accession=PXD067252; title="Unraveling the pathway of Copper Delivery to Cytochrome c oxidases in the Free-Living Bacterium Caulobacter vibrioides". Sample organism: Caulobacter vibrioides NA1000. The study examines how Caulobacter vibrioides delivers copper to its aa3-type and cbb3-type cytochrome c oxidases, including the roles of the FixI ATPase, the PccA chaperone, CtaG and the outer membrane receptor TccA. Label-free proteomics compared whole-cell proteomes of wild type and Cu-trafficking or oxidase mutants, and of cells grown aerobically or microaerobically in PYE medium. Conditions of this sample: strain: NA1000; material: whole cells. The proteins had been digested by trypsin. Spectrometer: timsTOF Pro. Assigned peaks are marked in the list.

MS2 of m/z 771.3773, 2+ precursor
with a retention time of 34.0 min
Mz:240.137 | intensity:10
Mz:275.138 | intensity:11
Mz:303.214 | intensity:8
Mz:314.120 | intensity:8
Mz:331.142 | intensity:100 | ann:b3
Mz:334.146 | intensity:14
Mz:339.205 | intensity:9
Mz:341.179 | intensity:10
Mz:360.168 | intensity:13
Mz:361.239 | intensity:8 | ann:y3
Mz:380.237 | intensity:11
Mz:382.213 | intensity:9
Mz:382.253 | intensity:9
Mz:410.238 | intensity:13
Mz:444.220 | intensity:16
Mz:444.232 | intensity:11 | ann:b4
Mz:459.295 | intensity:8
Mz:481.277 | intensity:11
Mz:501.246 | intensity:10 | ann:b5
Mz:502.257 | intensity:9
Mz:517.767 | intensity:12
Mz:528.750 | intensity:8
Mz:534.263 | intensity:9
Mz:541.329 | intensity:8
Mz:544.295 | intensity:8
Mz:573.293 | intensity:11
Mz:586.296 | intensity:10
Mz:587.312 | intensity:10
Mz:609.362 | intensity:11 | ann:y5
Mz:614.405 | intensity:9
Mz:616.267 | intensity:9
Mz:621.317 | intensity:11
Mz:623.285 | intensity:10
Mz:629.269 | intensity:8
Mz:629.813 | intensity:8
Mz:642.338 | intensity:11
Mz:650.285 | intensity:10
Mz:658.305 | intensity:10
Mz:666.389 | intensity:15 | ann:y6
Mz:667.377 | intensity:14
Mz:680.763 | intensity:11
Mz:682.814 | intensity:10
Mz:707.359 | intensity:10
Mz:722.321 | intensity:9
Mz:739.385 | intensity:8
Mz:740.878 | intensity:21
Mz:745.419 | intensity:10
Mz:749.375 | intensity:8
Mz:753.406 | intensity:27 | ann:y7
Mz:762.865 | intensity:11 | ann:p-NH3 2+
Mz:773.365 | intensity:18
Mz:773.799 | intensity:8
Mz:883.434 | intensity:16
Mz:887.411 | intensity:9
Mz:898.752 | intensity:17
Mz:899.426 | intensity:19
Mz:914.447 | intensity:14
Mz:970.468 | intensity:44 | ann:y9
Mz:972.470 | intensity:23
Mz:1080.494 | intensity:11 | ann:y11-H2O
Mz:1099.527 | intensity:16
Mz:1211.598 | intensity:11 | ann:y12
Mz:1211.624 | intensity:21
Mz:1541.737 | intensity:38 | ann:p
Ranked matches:
1. AC[Carbamidomethyl]VIGAGC[Carbamidomethyl]SGFTTIK, probability 99%
Elemental formula: C65H108N18O21S2; Calculated mass: 1540.7378 Da; Backbone bonds with an ion: 8 of 14